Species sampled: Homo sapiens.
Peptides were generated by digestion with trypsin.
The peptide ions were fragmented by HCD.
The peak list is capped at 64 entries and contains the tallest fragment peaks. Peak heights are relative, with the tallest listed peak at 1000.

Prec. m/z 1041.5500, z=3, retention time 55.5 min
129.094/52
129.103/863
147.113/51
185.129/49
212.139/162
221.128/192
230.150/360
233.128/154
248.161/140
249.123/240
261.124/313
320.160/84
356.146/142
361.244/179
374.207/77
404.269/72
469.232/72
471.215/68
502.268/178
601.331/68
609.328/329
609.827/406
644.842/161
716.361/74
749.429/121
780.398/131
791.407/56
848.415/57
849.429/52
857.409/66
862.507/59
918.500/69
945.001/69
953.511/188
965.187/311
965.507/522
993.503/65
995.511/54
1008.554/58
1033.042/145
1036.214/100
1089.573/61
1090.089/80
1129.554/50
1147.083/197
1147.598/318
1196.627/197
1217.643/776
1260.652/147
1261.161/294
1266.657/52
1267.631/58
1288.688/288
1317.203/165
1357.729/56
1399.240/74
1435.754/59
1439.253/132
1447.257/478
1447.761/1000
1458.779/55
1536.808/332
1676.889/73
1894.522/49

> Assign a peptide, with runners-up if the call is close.
#1 TKPYIQVDIGGGQTKTFAPEEISAMVLTK - confident

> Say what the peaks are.
y1-H2O 129.103, y1 147.113, b2-H2O 212.139, int TF-CO 221.128, b2 230.150, int PY-CO 233.128, y2 248.161, int TF 249.123, int PY 261.124, int TFA 320.160, int PEE 356.146, y3 361.244, int PYI 374.207, int PEEI 469.232, int PYIQ 502.268, int PYIQV 601.331, y11^2+ 609.328, y11^2+ iso1 609.827, y12^2+ 644.842, int PYIQVD 716.361, y7 749.429, y8 862.507, b18-NH3^2+ 945.001, b18^2+ 953.511, y19-H2O^2+ 995.511, y20^2+ 1033.042, y21^2+ 1089.573, y22^2+ 1147.083, y23^2+ 1196.627, y11 1217.643, y24^2+ 1260.652, y24^2+ iso1 1261.161, b24^2+ 1266.657, y12 1288.688, y25^2+ 1317.203, b13 1357.729, y13 1435.754, y27^2+ 1447.257, y27^2+ iso1 1447.761, b14 1458.779, y14 1536.808

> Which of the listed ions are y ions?
y1, y2, y3, y7, y8, y11, y12, y13, y14, y20, y21, y22, y23, y24, y25 and y27.